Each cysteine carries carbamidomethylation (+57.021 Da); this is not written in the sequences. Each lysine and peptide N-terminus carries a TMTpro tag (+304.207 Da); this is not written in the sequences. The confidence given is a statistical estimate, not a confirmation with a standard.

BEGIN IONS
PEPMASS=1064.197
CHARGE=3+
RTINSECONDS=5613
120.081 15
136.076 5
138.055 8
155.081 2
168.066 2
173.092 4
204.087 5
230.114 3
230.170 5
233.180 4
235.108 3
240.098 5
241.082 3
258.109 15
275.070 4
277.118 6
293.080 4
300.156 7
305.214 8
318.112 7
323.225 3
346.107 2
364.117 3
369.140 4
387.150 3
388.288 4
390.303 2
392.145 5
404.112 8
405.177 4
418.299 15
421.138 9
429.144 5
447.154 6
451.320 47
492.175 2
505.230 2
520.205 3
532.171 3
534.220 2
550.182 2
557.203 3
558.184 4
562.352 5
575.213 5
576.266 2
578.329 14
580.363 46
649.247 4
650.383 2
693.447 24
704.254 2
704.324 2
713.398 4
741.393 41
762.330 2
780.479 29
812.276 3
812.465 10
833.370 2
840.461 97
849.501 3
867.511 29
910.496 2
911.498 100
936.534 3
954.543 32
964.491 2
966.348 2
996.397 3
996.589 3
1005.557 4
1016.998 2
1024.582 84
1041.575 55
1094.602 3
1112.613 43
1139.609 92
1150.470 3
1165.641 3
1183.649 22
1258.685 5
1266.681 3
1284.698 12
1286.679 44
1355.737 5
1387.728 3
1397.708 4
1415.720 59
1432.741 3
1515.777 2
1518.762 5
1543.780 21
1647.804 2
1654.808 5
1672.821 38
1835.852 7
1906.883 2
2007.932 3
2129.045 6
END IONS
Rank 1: LCYVALDFEQEM[+31.9898]ATAASSSSLEK (0.90)
PTMs: dioxidation on M12
Chemical formula: C125[13C]14H222N28[15N]4O48S2
Theoretical neutral mass: 3189.5707 Da
Bond coverage: 22 of 22
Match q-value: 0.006
Peak identities: 120.081 Imm-F, 136.076 Imm-Y, 155.081 int(AT-H2O), 173.092 int(AT), 230.114 int(AAS), 240.098 int(EQ-H2O), 258.109 int(EQ), 275.070 int(EM[+31.9898]-H2O), 277.118 int(FE), 293.080 int(EM[+31.9898]), 300.156 int(ALD), 305.214 cleaved tag, 346.107 int(EM[+31.9898]A-H2O), 364.117 int(EM[+31.9898]A), 369.140 int(EQE-H2O), 387.150 int(EQE), 390.303 a1, 392.145 int(DFE), 405.177 int(FEQ), 418.299 b1, 421.138 int(QEM[+31.9898]), 451.320 y1, 492.175 int(QEM[+31.9898]A), 505.230 int(LDFE), 520.205 int(DFEQ), 534.220 int(FEQE), 550.182 int(EQEM[+31.9898]), 562.352 y2-H2O, 578.329 b2, 580.363 y2, 693.447 y3, 713.398 a3, 741.393 b3, 780.479 y4, 812.465 a4, 840.461 b4, 849.501 y5-H2O, 867.511 y5, 911.498 b5, 936.534 y6-H2O, 954.543 y6, 996.589 a6, 1024.582 b6, 1041.575 y7, 1094.602 y8-H2O, 1112.613 y8, 1139.609 b7, 1165.641 y9-H2O, 1183.649 y9, 1258.685 a8, 1266.681 y10-H2O, 1284.698 y10, 1286.679 b8, 1355.737 y11, 1387.728 a9, 1397.708 b9-H2O, 1415.720 b9, 1515.777 a10, 1518.762 y12, 1543.780 b10, 1647.804 y13, 1654.808 b11-H2O, 1672.821 b11, 1835.852 b12, 1906.883 b13, 2007.932 b14

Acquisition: The sample was sourced from Rattus norvegicus. Experimental condition: material: hippocampus; time: aged (70 weeks old at start); tmt mix: ethanol gavage and water gavage rats; fraction: 1. The peptides come from proteins digested with trypsin. The instrument was Q Exactive HF.